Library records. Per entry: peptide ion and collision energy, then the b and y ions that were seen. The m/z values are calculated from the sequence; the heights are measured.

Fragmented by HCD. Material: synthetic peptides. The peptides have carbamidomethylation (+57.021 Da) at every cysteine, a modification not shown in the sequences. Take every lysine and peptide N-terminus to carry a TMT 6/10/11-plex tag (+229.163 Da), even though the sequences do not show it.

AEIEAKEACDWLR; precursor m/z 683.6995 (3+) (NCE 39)
175.119|7499 (y1)
288.203|700 (y2)
301.207|1999 (b1)
430.250|3798 (b2)
474.282|9999 (y3)
543.334|1600 (b3)
550.839|1600 (b6^2+)
589.309|400 (y4)
615.361|2500 (b7^2+)
650.879|1200 (b8^2+)
653.842|300 (y8^2+)
672.377|1999 (b4)
689.361|1400 (y9^2+)
730.895|800 (b9^2+)
743.414|900 (b5)
749.340|300 (y5)
753.882|600 (y10^2+)
788.408|8900 (b10^2+)
810.424|700 (y11^2+)
820.377|1300 (y6)
874.946|700 (y12^2+)
881.448|800 (b11^2+)
937.990|1000 (b12^2+)
949.420|600 (y7)
1377.715|100 (y9)

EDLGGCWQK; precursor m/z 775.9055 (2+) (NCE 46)
359.213|2700 (b1)
376.276|1700 (y1)
474.240|9999 (b2)
504.334|1200 (y2)
587.324|1100 (b3)
644.345|1400 (b4)
690.414|500 (y3)
701.367|1600 (b5)
850.444|200 (y4)
861.397|1100 (b6)
964.487|200 (y6)
1077.571|100 (y7)

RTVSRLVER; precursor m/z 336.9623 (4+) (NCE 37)
175.119|9999 (y1)
193.639|800 (b1^2+)
202.119|800 (y3^2+)
244.163|600 (b2^2+)
277.178|1000 (b5^3+)
293.697|300 (b3^2+)
304.162|3899 (y2)
314.873|200 (b6^3+)
336.711|3601 (y5^2+)
337.213|3000 (b4^2+)
380.227|3200 (y6^2+)
403.230|5200 (y3)
429.761|1800 (y7^2+)
480.285|2199 (y8^2+)
516.314|4899 (y4)
673.419|600 (b4)

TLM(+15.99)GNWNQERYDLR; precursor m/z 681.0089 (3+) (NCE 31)
175.119|698 (y1)
288.203|9999 (y2)
331.218|233 (b1)
361.701|233 (y5^2+)
444.302|233 (b2)
566.293|116 (y4)
591.337|116 (b3)
725.845|116 (y11^2+)
762.402|233 (b5)
877.412|6161 (b12^2+)
933.954|233 (b13^2+)

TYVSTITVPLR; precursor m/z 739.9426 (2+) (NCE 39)
175.119|9999 (y1)
293.190|300 (y5^2+)
331.218|7001 (b1)
385.256|5898 (y3)
484.324|1400 (y4)
494.281|6298 (b2)
585.372|1800 (y5)
593.350|5097 (b3)
680.382|3401 (b4)
698.456|1400 (y6)
781.429|6000 (b5)
799.504|1600 (y7)
886.536|5400 (y8)
894.513|3000 (b6)
985.604|2900 (y9)
995.561|4799 (b7)
1094.630|1000 (b8)
1148.667|5097 (y10)

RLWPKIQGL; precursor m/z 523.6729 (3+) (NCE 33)
132.102|5000 (y1)
159.095|2812 (Imm-W)
189.123|7497 (y2)
193.639|4061 (b1^2+)
250.181|2812 (b2^2+)
317.182|3123 (y3)
343.221|5625 (b3^2+)
386.271|2812 (b1)
391.747|1250 (b4^2+)
430.266|1562 (y4)
442.792|2812 (y6^2+)
499.355|625 (b2)
535.832|625 (y7^2+)
570.376|9999 (b5^2+)
626.918|8748 (b6^2+)
685.435|2187 (b3)
690.948|7185 (b7^2+)
719.458|1562 (b8^2+)
787.524|625 (y5)
884.577|4374 (y6)
1070.656|1250 (y7)

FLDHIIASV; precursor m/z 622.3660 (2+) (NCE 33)
205.118|700 (y2)
276.155|200 (y3)
371.708|9999 (b4^2+)
389.239|100 (y4)
428.250|6000 (b5^2+)
484.792|1999 (b6^2+)
520.311|1300 (b7^2+)
563.827|300 (b8^2+)
605.350|1500 (b3)
742.409|2600 (b4)
855.493|500 (b5)

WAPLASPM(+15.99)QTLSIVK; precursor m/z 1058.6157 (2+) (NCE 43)
376.276|6298 (y1)
416.250|9999 (b1)
475.344|3401 (y2)
487.287|8197 (b2)
584.339|800 (b3)
588.428|1300 (y3)
675.460|2099 (y4)
697.423|2400 (b4)
768.461|1999 (b5)
788.544|1100 (y5)
855.493|1600 (b6)
889.592|600 (y6)
1017.651|200 (y7)

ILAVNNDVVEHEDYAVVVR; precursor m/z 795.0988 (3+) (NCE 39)
175.119|3401 (y1)
274.187|700 (y2)
343.254|3401 (b1)
373.256|1200 (y3)
456.338|4099 (b2)
472.324|800 (y4)
527.375|9999 (b3)
543.361|1300 (y5)
544.280|3200 (y9^2+)
608.801|300 (y10^2+)
626.444|7499 (b4)
658.336|400 (y11^2+)
706.425|5497 (y6)
707.870|200 (y12^2+)
717.401|500 (b11^2+)
740.487|2900 (b5)
781.922|200 (b12^2+)
821.452|3899 (y7)
839.436|1100 (b13^2+)
854.530|500 (b6)
879.426|100 (y15^2+)
920.968|600 (b14^2+)
928.961|100 (y16^2+)
950.494|5097 (y8)
956.486|600 (b15^2+)
969.557|7201 (b7)
1068.625|1700 (b8)
1087.553|3501 (y9)
1167.693|700 (b9)
1216.596|2500 (y10)
1296.736|700 (b10)
1315.664|1400 (y11)
1414.733|200 (y12)
1433.795|200 (b11)

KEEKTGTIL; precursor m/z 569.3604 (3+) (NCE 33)
132.102|3334 (y1)
245.186|2500 (y2)
294.218|4165 (b1^2+)
358.739|6668 (b2^2+)
423.260|5834 (b3^2+)
601.889|3334 (b4^2+)
680.924|1667 (b6^2+)
731.448|9999 (b7^2+)
787.990|2500 (b8^2+)
861.561|833 (y6)
990.603|2500 (y7)
1119.646|1667 (y8)

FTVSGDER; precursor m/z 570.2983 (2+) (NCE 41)
175.119|4099 (y1)
304.162|9999 (y2)
377.239|1700 (b1)
476.210|100 (y4)
478.286|1899 (b2)
563.242|300 (y5)
577.355|1000 (b3)
662.310|300 (y6)
664.387|600 (b4)
721.408|400 (b5)
763.358|600 (y7)
836.435|2400 (b6)

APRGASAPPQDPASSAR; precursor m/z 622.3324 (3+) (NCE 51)
175.119|3200 (y1)
246.156|700 (y2)
277.684|700 (b3^2+)
301.207|3401 (b1)
306.195|400 (b4^2+)
333.188|500 (y3)
341.714|200 (b5^2+)
385.230|1300 (b6^2+)
398.260|200 (b2)
420.220|700 (y4)
420.748|2400 (b7^2+)
469.274|1500 (b8^2+)
491.257|600 (y5)
517.801|300 (b9^2+)
554.361|200 (b3)
581.830|200 (b10^2+)
588.310|9999 (y6)
639.344|800 (b11^2+)
682.420|200 (b5)
703.337|300 (y7)
769.452|800 (b6)
831.396|200 (y8)
840.489|600 (b7)
928.448|400 (y9)
1025.501|200 (y10)

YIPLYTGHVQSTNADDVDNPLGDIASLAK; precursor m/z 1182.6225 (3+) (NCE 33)
376.276|7997 (y1)
393.234|4499 (b1)
447.313|5898 (y2)
506.318|9999 (b2)
560.397|2199 (y3)
587.827|6899 (b8^2+)
607.371|2199 (y10^2+)
637.361|3501 (b9^2+)
647.429|6000 (y4)
701.390|5898 (b10^2+)
716.454|2199 (b4)
718.466|7201 (y5)
744.906|1400 (b11^2+)
831.550|4699 (y6)
852.451|2300 (b13^2+)
879.518|2400 (b5)
887.970|2099 (b14^2+)
945.483|3300 (b15^2+)
980.565|1700 (b6)
1002.997|4399 (b16^2+)
1003.599|6401 (y8)
1037.587|3401 (b7)
1052.531|2800 (b17^2+)
1110.045|3300 (b18^2+)
1167.066|3798 (b19^2+)
1174.646|3601 (b8)
1213.735|7597 (y10)
1273.714|1600 (b9)
1327.778|2199 (y11)
1442.805|1000 (y12)

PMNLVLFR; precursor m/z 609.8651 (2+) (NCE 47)
175.119|7597 (y1)
322.187|1300 (y2)
435.271|1000 (y3)
458.263|2400 (b2)
534.340|700 (y4)
572.306|9999 (b3)
647.424|500 (y5)
685.390|5497 (b4)
761.467|500 (y6)
784.459|1800 (b5)
892.507|300 (y7)
897.543|200 (b6)